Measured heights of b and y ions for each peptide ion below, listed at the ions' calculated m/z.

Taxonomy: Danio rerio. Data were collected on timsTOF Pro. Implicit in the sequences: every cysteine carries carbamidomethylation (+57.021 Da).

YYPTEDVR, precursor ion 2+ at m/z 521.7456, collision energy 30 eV
274.187=113 [y2+]
327.134=126 [b2+]
389.214=160 [y3+]
518.257=192 [y4+]
619.305=300 [y5+]
716.357=1000 [y6+]
879.421=111 [y7+]

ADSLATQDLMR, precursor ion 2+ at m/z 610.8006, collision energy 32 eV
274.103=149 [b3+]
306.159=344 [y2+]
387.187=182 [b4+]
419.243=344 [y3+]
458.225=253 [b5+]
534.270=292 [y4+]
559.272=84 [b6+]
662.329=435 [y5+]
763.377=929 [y6+]
802.358=214 [b8+]
834.414=1000 [y7+]
915.442=279 [b9+]
947.498=364 [y8+]
1034.530=208 [y9+]
1149.557=175 [y10+]

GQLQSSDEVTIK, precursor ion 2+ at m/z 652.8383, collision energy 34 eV
299.171=514 [b3+]
361.245=1000 [y3+]
427.230=428 [b4+]
514.262=286 [b5+]
704.383=757 [y6+]
791.415=486 [y7+]
845.364=171 [b8+]
878.447=514 [y8+]
1006.505=157 [y9+]
1119.589=614 [y10+]

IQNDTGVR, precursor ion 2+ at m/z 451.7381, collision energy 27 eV
242.150=331 [b2+]
331.209=1000 [y3+]
356.193=394 [b3+]
432.257=740 [y4+]
547.283=165 [y5+]
661.326=795 [y6+]
789.385=283 [y7+]

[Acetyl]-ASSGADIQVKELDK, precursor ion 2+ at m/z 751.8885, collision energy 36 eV
262.140=583 [y2+]
288.119=110 [b3+]
345.140=670 [b4+]
375.224=517 [y3+]
416.178=428 [b5+]
504.266=549 [y4+]
531.205=110 [b6+]
632.361=1000 [y5+]
644.289=604 [b7+]
731.430=505 [y6+]
772.347=110 [b8+]
859.488=417 [y7+]
871.416=549 [b9+]
972.572=439 [y8+]
1087.599=220 [y9+]
1128.553=242 [b11+]
1158.636=110 [y10+]
1356.664=330 [b13+]
1389.722=461 [y13+]

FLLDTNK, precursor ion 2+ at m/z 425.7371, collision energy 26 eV
261.156=131 [y2+]
261.160=148 [b2+]
362.203=468 [y3+]
374.244=214 [b3+]
477.230=220 [y4+]
489.271=59 [b4+]
590.314=348 [y5+]
590.318=1000 [b5+]
703.398=159 [y6+]
704.361=125 [b6+]